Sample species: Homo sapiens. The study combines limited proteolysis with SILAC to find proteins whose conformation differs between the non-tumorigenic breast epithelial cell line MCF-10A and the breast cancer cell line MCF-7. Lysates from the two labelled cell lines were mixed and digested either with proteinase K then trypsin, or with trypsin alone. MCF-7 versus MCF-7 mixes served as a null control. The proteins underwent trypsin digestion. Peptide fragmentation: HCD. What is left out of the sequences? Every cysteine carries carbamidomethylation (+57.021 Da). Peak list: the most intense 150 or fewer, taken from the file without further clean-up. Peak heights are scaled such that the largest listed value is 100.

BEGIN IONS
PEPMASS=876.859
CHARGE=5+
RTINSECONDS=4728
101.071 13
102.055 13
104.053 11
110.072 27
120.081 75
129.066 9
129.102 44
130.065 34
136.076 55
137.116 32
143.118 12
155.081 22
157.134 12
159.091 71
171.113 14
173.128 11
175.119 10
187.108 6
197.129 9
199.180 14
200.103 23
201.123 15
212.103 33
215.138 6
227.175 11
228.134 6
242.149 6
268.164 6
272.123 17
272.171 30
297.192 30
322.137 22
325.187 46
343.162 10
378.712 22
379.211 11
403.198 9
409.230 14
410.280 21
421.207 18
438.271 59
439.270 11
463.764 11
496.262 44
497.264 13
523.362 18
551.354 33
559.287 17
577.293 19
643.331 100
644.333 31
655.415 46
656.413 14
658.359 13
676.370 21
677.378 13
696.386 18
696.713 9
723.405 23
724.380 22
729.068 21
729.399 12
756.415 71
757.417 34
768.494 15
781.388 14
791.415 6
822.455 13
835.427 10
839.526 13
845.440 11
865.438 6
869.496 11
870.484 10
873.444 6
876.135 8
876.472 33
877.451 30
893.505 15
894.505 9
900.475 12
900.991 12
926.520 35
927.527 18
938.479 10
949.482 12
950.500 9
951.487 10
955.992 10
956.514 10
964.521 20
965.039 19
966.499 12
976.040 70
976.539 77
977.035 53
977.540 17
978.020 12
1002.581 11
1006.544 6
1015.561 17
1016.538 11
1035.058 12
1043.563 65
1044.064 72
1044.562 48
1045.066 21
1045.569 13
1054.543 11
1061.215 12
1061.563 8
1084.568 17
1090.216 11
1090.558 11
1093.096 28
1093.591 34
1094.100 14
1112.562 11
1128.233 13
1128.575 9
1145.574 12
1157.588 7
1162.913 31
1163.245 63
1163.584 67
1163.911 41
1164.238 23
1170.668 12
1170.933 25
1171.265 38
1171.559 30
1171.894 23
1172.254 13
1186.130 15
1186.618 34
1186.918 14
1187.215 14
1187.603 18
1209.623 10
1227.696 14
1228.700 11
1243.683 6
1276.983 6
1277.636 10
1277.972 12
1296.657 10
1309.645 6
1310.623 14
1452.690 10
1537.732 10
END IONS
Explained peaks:
mz,ion
175.119,y1 +R
272.171,y2 +P
409.230,y3 +H
496.262,y4 +S
643.331,y5 +F
756.415,y6 +L
378.712,y6(2+)
869.496,y7 +I
926.520,y8 +G
463.764,y8(2+)
1162.913,y30(3+)
155.081,b2 +PG
212.103,b3 +G
325.187,b4 +L
438.271,b5 +L
551.354,b6 +L
723.405,b8 +GD
893.505,b10 +VA
1170.933,b33(3+)
1296.657,y11-18
297.192,a4
523.362,a6
228.134,int(GGL)
268.164,int(VAP)
272.123,int(GDV)
343.162,int(GDVA)
102.055,imm. E
110.072,imm. H
120.081,imm. F
159.091,imm. W
379.211,y6(2+) isotope
439.270,b5 isotope
497.264,y4 isotope
644.333,y5 isotope
757.417,y6 isotope
894.505,b10 isotope
927.527,y8 isotope
1163.245,y30(3+) isotope
1163.584,y30(3+) 2nd isotope
1163.911,y30(3+) 3rd isotope
1171.265,b33(3+) isotope
Candidate peptides:
1) PGGLLLGDVAPNFEANTTVGRIRFHDFLGDSWGILFSHPR via the M+1 peak - 0.85
2) something else - 0.15
PTMs: none | Theoretical neutral mass: 4378.2400 Da | From protein: Peroxiredoxin-6 (PRDX6, P30041) | Protein positions: 2-41 | Precursor neutral mass: 4379.259 Da (M+1 peak) | Stretches of unproven order: P1-G2, G7-D8, V9-A10, P11-W32